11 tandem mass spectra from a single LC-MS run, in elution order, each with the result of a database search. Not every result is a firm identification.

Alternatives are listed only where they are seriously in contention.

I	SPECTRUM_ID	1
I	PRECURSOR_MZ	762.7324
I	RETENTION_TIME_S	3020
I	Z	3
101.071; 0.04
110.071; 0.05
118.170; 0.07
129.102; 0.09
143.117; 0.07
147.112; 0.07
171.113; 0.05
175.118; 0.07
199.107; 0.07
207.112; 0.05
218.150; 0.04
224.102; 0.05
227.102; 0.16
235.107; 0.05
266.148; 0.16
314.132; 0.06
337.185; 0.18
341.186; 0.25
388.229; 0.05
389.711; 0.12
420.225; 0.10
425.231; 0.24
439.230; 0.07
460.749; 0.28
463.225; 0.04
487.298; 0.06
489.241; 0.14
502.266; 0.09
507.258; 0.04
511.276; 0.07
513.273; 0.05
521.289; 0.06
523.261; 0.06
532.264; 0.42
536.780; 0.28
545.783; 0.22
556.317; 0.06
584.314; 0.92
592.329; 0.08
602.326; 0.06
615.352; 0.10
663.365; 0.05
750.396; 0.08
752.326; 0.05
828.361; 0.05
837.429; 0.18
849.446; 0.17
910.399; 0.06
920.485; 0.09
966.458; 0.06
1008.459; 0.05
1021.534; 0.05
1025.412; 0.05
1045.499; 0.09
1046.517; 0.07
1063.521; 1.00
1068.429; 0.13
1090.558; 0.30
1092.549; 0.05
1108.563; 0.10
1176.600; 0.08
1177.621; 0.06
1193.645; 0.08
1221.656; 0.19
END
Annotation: 147.112 y_1+ | 218.150 y_2+ | 521.289 y_5+ | 592.329 y_6+ | 663.365 y_7+ | 750.396 y_8+ | 837.429 y_9+ | 966.458 y_10+ | 1063.521 y_11+ | 532.264 y_11++ | 1176.600 y_12+ | 513.273 b_5+ | 584.314 b_6+ | 341.186 b_7++ | 389.711 b_8++ | 849.446 b_9+ | 425.231 b_9++ | 920.485 b_10+ | 460.749 b_10++ | 1021.534 b_11+ | 511.276 b_11++ | 1108.563 b_12+ | 1221.656 b_13+ | 129.102 y_1-H2O+ | 1045.499 y_11-H2O+ | 523.261 y_11-H2O++ | 502.266 b_11-H2O++ | 1090.558 b_12-H2O+ | 545.783 b_12-H2O++ | 602.326 b_13-H2O++ | 556.317 a_6+ | 171.113 int(TP-CO) | 199.107 int(TP) | 227.102 int(PE) | 266.148 int(APP) | 314.132 int(PES) | 337.185 int(PAAP)
Best match: RSTPAAPPAATSLPESSAATTTAK as its M+2 isotope, 0.99

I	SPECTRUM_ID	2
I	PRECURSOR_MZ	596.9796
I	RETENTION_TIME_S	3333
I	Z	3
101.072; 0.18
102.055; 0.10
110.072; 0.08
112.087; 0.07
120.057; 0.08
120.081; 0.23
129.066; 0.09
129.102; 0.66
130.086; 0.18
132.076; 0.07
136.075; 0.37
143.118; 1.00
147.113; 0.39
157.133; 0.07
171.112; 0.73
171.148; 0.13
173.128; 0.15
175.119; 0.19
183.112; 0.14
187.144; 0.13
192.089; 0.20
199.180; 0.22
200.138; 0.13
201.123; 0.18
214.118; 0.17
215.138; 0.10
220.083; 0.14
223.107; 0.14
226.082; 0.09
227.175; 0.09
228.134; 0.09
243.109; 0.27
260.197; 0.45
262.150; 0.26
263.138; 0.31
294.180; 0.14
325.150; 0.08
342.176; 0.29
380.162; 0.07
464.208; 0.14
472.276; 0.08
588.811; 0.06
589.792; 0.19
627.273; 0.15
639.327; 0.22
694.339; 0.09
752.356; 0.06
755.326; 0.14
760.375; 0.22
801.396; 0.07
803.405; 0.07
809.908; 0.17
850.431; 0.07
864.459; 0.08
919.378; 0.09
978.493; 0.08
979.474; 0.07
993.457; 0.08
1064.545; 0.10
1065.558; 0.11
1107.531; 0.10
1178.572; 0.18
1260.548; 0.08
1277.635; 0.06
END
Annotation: 147.113 y_1+ | 260.197 y_2+ | 864.459 y_7+ | 978.493 y_8+ | 1107.531 y_9+ | 1178.572 y_10+ | 589.792 y_10++ | 1277.635 y_11+ | 639.327 y_11++ | 760.375 y_13++ | 809.908 y_14++ | 171.112 b_2+ | 129.102 y_1-H2O+ | 130.086 y_1-NH3+ | 694.339 y_12-H2O++ | 801.396 y_14-NH3++ | 850.431 y_15-H2O++ | 143.118 a_2+ | 200.138 int(QV-CO) | 214.118 int(VN) | 228.134 int(QV) | 243.109 int(NQ) | 342.176 int(VNQ) | 101.072 imm Q | 102.055 imm E | 112.087 imm R-NH3 | 136.075 imm Y
Best match: AVVNQVAENGYRP[+15.9949]DLK, 0.35

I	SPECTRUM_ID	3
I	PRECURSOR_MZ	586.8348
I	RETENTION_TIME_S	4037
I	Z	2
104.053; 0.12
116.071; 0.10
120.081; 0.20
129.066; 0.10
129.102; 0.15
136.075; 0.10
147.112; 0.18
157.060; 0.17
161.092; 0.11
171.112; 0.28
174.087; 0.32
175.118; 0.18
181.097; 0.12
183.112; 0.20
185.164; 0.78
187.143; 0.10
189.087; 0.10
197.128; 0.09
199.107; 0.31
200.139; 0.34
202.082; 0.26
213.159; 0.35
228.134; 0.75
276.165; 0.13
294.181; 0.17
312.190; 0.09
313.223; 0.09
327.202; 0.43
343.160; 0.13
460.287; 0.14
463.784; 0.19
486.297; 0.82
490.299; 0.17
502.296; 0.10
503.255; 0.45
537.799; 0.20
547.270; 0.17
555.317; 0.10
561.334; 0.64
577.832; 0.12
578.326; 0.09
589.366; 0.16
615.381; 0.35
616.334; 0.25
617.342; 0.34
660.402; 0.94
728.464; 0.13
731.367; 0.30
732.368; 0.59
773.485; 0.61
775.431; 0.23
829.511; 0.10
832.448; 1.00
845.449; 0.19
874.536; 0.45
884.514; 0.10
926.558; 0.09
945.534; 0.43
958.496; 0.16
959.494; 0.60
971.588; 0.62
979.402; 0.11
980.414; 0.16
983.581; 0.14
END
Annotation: 175.118 y_1+ | 503.255 y_5+ | 616.334 y_6+ | 731.367 y_7+ | 958.496 y_9+ | 213.159 b_2+ | 327.202 b_3+ | 555.317 b_5+ | 185.164 a_2+ | 617.342 y_6+ isotope | 732.368 y_7+ isotope | 959.494 y_9+ isotope
Best match: LVNIDLPSSGR as its M+2 isotope, 0.90
Likely interfering peptide: NSPTLVTALTR/2 at m/z 586.84, with 202.082 b_2+ | 276.165 y_2+ | 460.287 y_4+ | 561.334 y_5+ | 660.402 y_6+ | 773.485 y_7+ | 874.536 y_8+ | 971.588 y_9+

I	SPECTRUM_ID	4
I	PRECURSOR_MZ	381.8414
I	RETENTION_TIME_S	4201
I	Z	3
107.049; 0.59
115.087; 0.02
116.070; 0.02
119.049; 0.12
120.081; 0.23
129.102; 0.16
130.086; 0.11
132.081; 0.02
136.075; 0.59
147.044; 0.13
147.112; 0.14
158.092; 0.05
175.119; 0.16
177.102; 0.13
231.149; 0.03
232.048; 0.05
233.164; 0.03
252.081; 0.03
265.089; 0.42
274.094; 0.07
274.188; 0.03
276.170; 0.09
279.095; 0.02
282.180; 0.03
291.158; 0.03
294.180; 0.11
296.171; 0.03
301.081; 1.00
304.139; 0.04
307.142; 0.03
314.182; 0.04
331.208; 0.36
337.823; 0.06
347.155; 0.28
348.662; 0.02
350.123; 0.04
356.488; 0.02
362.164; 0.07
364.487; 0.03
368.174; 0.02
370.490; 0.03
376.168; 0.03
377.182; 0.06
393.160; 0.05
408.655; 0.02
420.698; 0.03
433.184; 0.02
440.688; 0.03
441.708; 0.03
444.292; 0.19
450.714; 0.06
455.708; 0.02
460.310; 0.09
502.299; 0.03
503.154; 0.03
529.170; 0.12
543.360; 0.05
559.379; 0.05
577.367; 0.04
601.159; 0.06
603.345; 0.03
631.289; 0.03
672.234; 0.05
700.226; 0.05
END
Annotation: 175.119 y_1+ | 274.188 y_2+ | 331.208 y_3+ | 444.292 y_4+ | 543.360 y_5+ | 377.182 y_7++ | 450.714 y_8++ | 601.159 b_5+ | 700.226 b_6+ | 158.092 y_1-NH3+ | 314.182 y_3-NH3+ | 368.174 y_7-H2O++ | 441.708 y_8-H2O++ | 376.168 prec-NH3+++ | 120.081 imm F
Best match: NEFGDVIGVR with a calcium ion in place of two protons (+37.947 Da); the site is not settled, 0.90

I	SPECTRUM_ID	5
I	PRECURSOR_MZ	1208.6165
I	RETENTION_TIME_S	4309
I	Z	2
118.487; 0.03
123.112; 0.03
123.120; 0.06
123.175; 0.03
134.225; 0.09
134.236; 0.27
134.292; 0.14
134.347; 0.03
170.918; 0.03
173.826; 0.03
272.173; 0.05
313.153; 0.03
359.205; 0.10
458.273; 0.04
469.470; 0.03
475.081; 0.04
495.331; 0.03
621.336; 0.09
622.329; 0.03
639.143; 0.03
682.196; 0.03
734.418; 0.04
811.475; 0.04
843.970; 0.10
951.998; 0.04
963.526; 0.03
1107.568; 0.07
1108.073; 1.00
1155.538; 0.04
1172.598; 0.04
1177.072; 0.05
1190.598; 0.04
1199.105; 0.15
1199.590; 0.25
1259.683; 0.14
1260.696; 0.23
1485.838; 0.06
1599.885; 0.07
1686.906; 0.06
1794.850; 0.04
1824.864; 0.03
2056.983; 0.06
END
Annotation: 272.173 y_2+ | 359.205 y_3+ | 458.273 y_4+ | 621.336 y_5+ | 734.418 y_6+ | 1259.683 y_11+ | 1107.568 y_21++ | 1155.538 b_12+ | 1199.105 prec-NH3++ | 1108.073 y_21++ isotope | 1260.696 y_11+ isotope
Best match: AEPTNSESGGPKPSIEVIYVSPR as its M+2 isotope, 0.85

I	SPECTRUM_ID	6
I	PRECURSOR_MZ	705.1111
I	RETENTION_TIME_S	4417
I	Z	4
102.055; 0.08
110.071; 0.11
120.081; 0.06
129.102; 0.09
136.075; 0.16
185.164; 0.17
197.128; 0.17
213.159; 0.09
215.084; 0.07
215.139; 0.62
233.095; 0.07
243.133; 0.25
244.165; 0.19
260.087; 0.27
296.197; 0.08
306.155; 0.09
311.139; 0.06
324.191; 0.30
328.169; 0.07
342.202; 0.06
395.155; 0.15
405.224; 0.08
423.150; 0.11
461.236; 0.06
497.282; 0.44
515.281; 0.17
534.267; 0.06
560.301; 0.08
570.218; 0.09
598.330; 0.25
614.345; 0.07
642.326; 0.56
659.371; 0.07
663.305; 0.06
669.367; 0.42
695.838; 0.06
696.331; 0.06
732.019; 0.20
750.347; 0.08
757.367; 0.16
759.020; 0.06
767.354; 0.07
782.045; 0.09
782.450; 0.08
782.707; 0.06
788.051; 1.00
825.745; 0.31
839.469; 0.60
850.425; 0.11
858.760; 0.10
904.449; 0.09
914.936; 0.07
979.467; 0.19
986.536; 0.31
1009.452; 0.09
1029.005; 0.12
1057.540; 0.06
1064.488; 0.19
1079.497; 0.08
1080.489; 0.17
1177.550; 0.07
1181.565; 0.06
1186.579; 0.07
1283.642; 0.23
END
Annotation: 244.165 y_2+ | 515.281 y_5+ | 614.345 y_6+ | 1057.540 y_10+ | 1186.579 y_11+ | 1283.642 y_12+ | 642.326 y_12++ | 757.367 y_14++ | 850.425 y_16++ | 914.936 y_17++ | 979.467 y_18++ | 1029.005 y_19++ | 732.019 y_20+++ | 1181.565 y_22++ | 788.051 y_22+++ | 825.745 y_23+++ | 858.760 y_24+++ | 243.133 b_2+ | 342.202 b_3+ | 129.102 y_1-H2O+ | 839.469 y_8-H2O+ | 324.191 b_3-H2O+ | 102.055 a_1+ | 215.139 a_2+ | 185.164 int(IV-CO) | 197.128 int(VP) | 213.159 int(IV) | 306.155 int(PAH) | 405.224 int(PAHV) | 534.267 int(PAHVE) | 663.305 int(PAHVEE) | 110.071 imm H
Best match: EIVLPAHVEESVTEPEAEKDVPSSPK as its M+1 isotope, 0.99

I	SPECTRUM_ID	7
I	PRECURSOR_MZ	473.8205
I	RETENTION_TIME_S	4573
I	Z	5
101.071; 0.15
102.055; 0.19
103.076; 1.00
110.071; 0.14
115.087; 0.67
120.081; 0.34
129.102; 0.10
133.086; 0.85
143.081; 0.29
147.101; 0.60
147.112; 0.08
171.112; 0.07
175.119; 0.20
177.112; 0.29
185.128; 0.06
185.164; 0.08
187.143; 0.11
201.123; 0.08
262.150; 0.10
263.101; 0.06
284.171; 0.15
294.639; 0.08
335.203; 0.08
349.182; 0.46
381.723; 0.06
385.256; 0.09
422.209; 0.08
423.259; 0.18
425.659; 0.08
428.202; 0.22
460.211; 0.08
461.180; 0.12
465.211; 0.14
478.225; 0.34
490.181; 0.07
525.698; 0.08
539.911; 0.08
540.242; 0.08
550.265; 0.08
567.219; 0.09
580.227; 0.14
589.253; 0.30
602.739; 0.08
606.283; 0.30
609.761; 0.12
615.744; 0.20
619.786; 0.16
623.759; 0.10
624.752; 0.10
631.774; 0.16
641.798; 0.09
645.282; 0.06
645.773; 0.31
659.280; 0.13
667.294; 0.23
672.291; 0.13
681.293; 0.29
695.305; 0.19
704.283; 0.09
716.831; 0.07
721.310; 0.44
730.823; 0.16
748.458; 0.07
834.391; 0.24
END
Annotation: 175.119 y_1+ | 262.150 y_2+ | 349.182 y_3+ | 478.225 y_4+ | 606.283 y_5+ | 721.310 y_6+ | 834.391 y_7+ | 143.081 b_2+ | 460.211 y_4-H2O+ | 589.253 y_5-NH3+ | 294.639 y_5-H2O++ | 704.283 y_6-NH3+ | 115.087 a_2+ | 101.071 imm Q | 102.055 imm E | 110.071 imm H | 120.081 imm F
Best match: AAGAHGVQFDEPTLVLDQESSR + a potassium ion in place of a proton (+37.956 Da) (site open), 0.40

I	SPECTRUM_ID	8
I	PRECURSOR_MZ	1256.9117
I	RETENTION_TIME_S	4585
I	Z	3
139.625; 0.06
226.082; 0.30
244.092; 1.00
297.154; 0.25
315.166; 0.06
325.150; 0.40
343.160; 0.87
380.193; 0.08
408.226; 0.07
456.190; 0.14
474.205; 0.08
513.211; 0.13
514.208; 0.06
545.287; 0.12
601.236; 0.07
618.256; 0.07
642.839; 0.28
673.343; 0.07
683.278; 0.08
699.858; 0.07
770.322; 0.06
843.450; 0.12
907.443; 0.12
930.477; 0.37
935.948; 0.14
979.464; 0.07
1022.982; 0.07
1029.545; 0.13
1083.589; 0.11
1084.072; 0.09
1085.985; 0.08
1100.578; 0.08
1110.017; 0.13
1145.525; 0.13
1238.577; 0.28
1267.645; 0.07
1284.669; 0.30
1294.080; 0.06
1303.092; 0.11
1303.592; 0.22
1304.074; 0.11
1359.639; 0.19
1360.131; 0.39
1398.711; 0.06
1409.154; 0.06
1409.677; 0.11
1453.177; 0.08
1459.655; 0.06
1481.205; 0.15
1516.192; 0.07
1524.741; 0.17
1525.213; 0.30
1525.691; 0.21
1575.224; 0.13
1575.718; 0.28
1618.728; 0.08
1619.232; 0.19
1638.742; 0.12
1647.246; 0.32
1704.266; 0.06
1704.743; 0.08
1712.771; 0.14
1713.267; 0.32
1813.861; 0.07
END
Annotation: 408.226 y_3+ | 545.287 y_4+ | 673.343 y_5+ | 843.450 y_7+ | 930.477 y_8+ | 1029.545 y_9+ | 1100.578 y_10+ | 1284.669 y_12+ | 642.839 y_12++ | 1398.711 y_13+ | 699.858 y_13++ | 1813.861 y_18+ | 907.443 y_18++ | 935.948 y_19++ | 979.464 y_20++ | 1022.982 y_21++ | 1110.017 y_23++ | 1145.525 y_24++ | 1238.577 y_26++ | 1303.092 y_27++ | 1359.639 y_28++ | 1409.154 y_29++ | 1481.205 y_31++ | 1524.741 y_32++ | 1575.224 y_33++ | 1618.728 y_34++ | 1647.246 y_35++ | 1712.771 y_36++ | 244.092 b_2+ | 343.160 b_3+ | 474.205 b_4+ | 618.256 b_6+ | 1267.645 y_12-NH3+ | 1294.080 y_27-H2O++ | 1516.192 y_32-NH3++ | 1638.742 y_35-NH3++ | 1704.266 y_36-NH3++ | 226.082 b_2-H2O+ | 325.150 b_3-H2O+ | 456.190 b_4-H2O+ | 513.211 b_5-H2O+ | 601.236 b_6-NH3+ | 1459.655 b_15-H2O+ | 1704.743 b_18-H2O+ | 315.166 a_3+ | 1303.592 y_27++ isotope | 1360.131 y_28++ isotope | 1575.718 y_33++ isotope | 1619.232 y_34++ isotope | 1713.267 y_36++ isotope
Best match: ENVMGSTSGSVLEGEASSSSGPGSSSNPSAVSGLQHFNK as its M+2 isotope, 0.99

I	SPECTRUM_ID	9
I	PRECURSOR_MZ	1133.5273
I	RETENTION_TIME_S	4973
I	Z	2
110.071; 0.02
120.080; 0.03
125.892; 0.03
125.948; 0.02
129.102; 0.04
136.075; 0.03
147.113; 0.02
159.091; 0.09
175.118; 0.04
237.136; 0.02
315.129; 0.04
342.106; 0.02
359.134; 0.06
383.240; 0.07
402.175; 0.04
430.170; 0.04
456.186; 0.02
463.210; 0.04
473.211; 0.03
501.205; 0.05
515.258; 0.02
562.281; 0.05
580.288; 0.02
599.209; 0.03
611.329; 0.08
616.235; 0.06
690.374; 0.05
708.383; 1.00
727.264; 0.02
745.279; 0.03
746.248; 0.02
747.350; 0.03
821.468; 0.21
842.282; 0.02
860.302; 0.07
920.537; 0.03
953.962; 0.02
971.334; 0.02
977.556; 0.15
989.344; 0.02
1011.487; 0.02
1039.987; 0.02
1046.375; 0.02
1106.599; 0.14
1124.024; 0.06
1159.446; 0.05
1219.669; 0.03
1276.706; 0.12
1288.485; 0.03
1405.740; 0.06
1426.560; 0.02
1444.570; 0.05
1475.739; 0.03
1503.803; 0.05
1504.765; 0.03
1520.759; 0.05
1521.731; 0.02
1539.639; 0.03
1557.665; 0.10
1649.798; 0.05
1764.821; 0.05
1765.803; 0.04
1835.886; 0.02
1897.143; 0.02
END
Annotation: 147.113 y_1+ | 383.240 y_3+ | 611.329 y_5+ | 708.383 y_6+ | 821.468 y_7+ | 920.537 y_8+ | 977.556 y_9+ | 1106.599 y_10+ | 1219.669 y_11+ | 1276.706 y_12+ | 1405.740 y_13+ | 1520.759 y_14+ | 1649.798 y_15+ | 1764.821 y_16+ | 1835.886 y_17+ | 953.962 y_18++ | 1011.487 y_19++ | 1039.987 y_20++ | 359.134 b_3+ | 430.170 b_4+ | 501.205 b_5+ | 616.235 b_6+ | 745.279 b_7+ | 860.302 b_8+ | 989.344 b_9+ | 1046.375 b_10+ | 1159.446 b_11+ | 1288.485 b_12+ | 1444.570 b_14+ | 1557.665 b_15+ | 129.102 y_1-H2O+ | 727.264 b_7-H2O+ | 842.282 b_8-H2O+ | 971.334 b_9-H2O+ | 1426.560 b_14-H2O+ | 1539.639 b_15-H2O+ | 402.175 a_4+ | 473.211 a_5+ | 1124.024 prec-H2O++ | 237.136 int(HV) | 315.129 int(GDAA) | 463.210 int(PPMH) | 562.281 int(PPMHV) | 110.071 imm H | 159.091 imm W
Best match: WGDAADEDEGIEGVLPPMHVK as its M+1 isotope, 0.99

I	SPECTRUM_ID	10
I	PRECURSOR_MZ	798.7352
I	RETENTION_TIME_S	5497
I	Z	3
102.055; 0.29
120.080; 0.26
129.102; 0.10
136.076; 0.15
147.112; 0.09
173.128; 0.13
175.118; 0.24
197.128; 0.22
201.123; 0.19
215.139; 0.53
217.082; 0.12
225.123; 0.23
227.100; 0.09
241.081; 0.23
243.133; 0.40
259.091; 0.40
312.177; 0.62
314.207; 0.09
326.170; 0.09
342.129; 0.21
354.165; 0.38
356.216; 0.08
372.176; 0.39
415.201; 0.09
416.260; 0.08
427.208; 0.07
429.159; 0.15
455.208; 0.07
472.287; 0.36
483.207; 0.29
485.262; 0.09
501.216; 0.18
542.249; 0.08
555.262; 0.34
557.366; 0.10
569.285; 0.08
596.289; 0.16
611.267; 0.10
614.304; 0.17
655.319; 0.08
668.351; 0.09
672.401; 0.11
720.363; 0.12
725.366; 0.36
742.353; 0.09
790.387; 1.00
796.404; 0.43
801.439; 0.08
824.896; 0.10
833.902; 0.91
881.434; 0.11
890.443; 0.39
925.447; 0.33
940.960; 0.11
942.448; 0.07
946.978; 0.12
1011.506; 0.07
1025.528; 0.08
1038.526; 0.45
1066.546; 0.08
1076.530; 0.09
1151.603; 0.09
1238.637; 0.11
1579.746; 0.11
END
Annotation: 175.118 y_1+ | 312.177 y_2+ | 427.208 y_3+ | 555.262 y_5+ | 668.351 y_6+ | 725.366 y_7+ | 796.404 y_8+ | 925.447 y_9+ | 1038.526 y_10+ | 1151.603 y_11+ | 1238.637 y_12+ | 790.387 y_15++ | 833.902 y_16++ | 890.443 y_17++ | 946.978 y_18++ | 1011.506 y_19++ | 243.133 b_2+ | 372.176 b_3+ | 501.216 b_4+ | 614.304 b_5+ | 824.896 y_16-H2O++ | 881.434 y_17-H2O++ | 225.123 b_2-H2O+ | 354.165 b_3-H2O+ | 483.207 b_4-H2O+ | 596.289 b_5-H2O+ | 102.055 a_1+ | 215.139 a_2+ | 173.128 int(LS-CO) | 201.123 int(LS) | 227.100 int(PE) | 241.081 int(EE-H2O) | 259.091 int(EE) | 314.207 int(LLS) | 342.129 int(PED) | 356.216 int(ELL) | 429.159 int(SPED) | 485.262 int(LEEL)
Best match: ELEELLSPEDSILEAGLGADHR as its M+1 isotope, 0.99

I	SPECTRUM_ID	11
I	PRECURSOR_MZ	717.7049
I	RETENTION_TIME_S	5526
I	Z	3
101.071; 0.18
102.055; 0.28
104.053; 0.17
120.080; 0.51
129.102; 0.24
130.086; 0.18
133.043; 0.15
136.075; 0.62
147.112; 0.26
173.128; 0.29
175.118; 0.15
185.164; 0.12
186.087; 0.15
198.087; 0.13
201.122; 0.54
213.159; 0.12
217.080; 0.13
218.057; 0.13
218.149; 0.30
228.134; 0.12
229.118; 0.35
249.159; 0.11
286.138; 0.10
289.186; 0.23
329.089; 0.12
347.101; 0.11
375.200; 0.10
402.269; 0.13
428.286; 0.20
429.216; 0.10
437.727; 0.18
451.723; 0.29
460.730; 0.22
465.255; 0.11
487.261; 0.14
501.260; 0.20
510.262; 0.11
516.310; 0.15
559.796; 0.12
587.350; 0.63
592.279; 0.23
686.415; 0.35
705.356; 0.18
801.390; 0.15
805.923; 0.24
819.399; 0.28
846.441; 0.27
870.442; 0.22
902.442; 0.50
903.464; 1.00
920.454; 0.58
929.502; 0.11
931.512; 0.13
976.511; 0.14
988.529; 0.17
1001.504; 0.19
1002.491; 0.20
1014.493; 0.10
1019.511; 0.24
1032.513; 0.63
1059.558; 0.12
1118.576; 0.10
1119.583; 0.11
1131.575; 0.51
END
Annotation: 147.112 y_1+ | 218.149 y_2+ | 289.186 y_3+ | 402.269 y_4+ | 516.310 y_5+ | 587.350 y_6+ | 686.415 y_7+ | 846.441 y_8+ | 903.464 y_9+ | 1032.513 y_10+ | 1131.575 y_11+ | 976.511 y_18++ | 429.216 b_4+ | 592.279 b_5+ | 705.356 b_6+ | 819.399 b_7+ | 920.454 b_8+ | 1019.511 b_9+ | 1118.576 b_10+ | 129.102 y_1-H2O+ | 130.086 y_1-NH3+ | 201.122 y_2-NH3+ | 1014.493 y_10-H2O+ | 801.390 b_7-H2O+ | 902.442 b_8-H2O+ | 1001.504 b_9-H2O+ | 1002.491 b_9-NH3+ | 186.087 int(AN) | 218.057 int(GC[+57.0215]) | 228.134 int(LN) | 229.118 int(VE) | 286.138 int(VEG) | 329.089 int(EGC[+57.0215]-H2O) | 347.101 int(EGC[+57.0215]) | 102.055 imm E | 104.053 imm M | 133.043 imm C(cam) | 136.075 imm Y | 1119.583 b_10+ isotope
Best match: TPMVYLNTVVEGC[+57.0215]VANIAAK as its M+1 isotope, 0.98

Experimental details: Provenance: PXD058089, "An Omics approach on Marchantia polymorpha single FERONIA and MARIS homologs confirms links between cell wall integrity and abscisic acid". Sample: Marchantia polymorpha. Protease: trypsin. Run on Q Exactive Plus, fragmented with HCD.